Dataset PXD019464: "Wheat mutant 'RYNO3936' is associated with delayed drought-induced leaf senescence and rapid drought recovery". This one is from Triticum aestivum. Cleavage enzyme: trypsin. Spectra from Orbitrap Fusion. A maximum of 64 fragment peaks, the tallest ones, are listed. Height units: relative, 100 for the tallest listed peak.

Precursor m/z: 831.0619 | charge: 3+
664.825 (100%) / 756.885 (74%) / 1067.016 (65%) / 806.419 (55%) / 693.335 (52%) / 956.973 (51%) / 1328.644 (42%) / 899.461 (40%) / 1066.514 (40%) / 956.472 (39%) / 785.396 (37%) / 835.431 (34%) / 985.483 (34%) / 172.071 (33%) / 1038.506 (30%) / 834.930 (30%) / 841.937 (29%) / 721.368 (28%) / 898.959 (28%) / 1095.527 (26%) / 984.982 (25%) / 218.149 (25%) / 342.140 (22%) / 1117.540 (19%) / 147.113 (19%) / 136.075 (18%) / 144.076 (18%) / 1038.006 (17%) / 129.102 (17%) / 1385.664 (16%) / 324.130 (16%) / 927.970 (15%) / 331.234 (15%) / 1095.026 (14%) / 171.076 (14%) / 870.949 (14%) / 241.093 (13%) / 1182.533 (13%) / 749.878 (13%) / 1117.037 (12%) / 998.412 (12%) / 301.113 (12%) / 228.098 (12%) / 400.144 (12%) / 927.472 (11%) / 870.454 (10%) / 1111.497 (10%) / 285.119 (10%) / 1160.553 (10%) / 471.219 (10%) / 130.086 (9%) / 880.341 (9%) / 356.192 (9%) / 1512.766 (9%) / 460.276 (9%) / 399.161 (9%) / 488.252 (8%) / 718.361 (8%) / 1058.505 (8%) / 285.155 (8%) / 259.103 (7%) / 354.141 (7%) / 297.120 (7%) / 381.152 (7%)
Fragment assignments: 129.102 -> y1-H2O, 130.086 -> y1-NH3, 136.075 -> Imm-Y, 144.076 -> a2, 147.113 -> y1, 172.071 -> b2, 218.149 -> y2, 241.093 -> b3-H2O, 259.103 -> b3, 285.155 -> int. NAV, 301.113 -> int. DNA, 331.234 -> y3, 342.140 -> b4-H2O, 356.192 -> int. NAVA, 399.161 -> b5-H2O, 460.276 -> y4, 664.825 -> y13++, 718.361 -> y6, 721.368 -> y14++, 756.885 -> y15++, 806.419 -> y16++, 841.937 -> y17++, 880.341 -> b9, 898.959 -> y18++, 899.461 -> y18++ isotope, 956.472 -> y19++, 956.973 -> y19++ isotope, 1038.006 -> y20++, 1038.506 -> y20++ isotope, 1066.514 -> y21++, 1067.016 -> y21++ isotope, 1117.037 -> y22++, 1117.540 -> y22++ isotope, 1160.553 -> y11, 1328.644 -> y13, 1512.766 -> y15
Suggested sequence: [Carbamidomethyl]-GGSTGYDNAVALPAGGRGDEEELAK
Match probability: 65%
Lower-ranked matches: none
Neutral mass: 2490.164 Da